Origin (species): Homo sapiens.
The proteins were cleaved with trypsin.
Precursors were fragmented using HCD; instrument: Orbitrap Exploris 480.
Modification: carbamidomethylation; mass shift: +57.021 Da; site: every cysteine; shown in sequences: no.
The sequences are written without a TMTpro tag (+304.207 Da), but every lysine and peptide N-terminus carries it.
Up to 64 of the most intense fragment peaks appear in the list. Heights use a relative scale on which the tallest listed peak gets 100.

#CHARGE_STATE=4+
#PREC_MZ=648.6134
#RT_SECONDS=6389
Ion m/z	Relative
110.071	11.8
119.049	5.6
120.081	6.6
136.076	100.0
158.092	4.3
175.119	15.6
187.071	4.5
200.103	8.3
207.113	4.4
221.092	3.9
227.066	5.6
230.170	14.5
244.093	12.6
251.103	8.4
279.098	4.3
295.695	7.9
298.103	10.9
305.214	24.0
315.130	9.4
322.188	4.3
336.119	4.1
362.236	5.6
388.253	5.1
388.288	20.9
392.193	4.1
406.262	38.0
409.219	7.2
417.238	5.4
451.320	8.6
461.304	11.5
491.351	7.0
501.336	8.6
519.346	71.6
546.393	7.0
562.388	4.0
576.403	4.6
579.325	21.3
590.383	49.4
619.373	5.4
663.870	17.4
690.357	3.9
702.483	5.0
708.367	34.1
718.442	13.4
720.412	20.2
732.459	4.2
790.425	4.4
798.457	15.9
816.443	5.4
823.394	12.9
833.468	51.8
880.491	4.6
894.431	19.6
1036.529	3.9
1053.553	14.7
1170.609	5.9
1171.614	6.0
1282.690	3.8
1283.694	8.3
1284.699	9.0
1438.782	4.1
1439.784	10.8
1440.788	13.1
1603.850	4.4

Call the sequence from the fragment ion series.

For the precursor at m/z 648.6134 in charge state 4+, the neutral mass is 2590.424 Da.

Reading the y ions from the C-terminus, with water plus a proton (19.018) as the start:
y1 175.119: +156.101 = R
y2 322.188: +147.069 = F
y3 409.219: +87.031 = S
y5 579.325: +170.106 = a mass that would fit A + V, or G + L/I
y6 708.367: +129.042 = E
y7 823.394: +115.027 = D
y8 894.431: +71.037 = A
Final y -> MH+: 1697.00 = a gap (residues unknown)

Start at 1.007 (a proton) and follow the b series from the N-terminus:
b1 406.262: +405.255 = T with the terminal +304.21
b2 519.346: +113.084 = L/I
b3 590.383: +71.037 = A
b4 718.442: +128.059 = Q
b5 833.468: +115.026 = D
b7 1053.553: +220.085 = a mass that would fit G + Y

From b 1053.553, y 894.431 and the neutral mass: 644.46 = a gap (residues unknown)

Reading, N- to C-terminus: TLAQD<gap 220.085><gap 644.46>ADE<gap 170.106>SFR (unresolved stretches are given as masses). L = Leu or Ile.

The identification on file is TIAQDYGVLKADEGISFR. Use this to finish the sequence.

220.085 Da is YG, whose residues add up to 220.085.
644.46 Da is VLK(tmtpro), whose residues add up to 644.455.
170.106 Da is GI, whose residues add up to 170.106.
The peptide's calculated mass is 2590.425 Da.

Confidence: high, 99%
What each peak is: [(120.081, "Imm-F"), (136.076, "Imm-Y"), (158.092, "y1-NH3"), (175.119, "y1"), (187.071, "internal AD"), (200.103, "internal AQ"), (221.092, "internal YG"), (244.093, "internal QD"), (251.103, "internal DY-CO"), (279.098, "internal DY"), (305.214, "whole tag"), (315.130, "internal AQD"), (322.188, "y2"), (336.119, "internal DYG"), (392.193, "y3-NH3"), (406.262, "b1"), (409.219, "y3"), (491.351, "a2"), (501.336, "b2-H2O"), (519.346, "b2"), (546.393, "internal LK"), (562.388, "a3"), (579.325, "y5"), (590.383, "b3"), (619.373, "internal KAD"), (663.870, "y9^2"), (690.357, "y6-H2O"), (702.483, "internal GVLK"), (708.367, "y6"), (718.442, "b4"), (720.412, "y10^2"), (732.459, "internal LKAD"), (798.457, "y12^2"), (816.443, "b5-NH3"), (823.394, "y7"), (833.468, "b5"), (894.431, "y8"), (1036.529, "b7-NH3"), (1053.553, "b7")]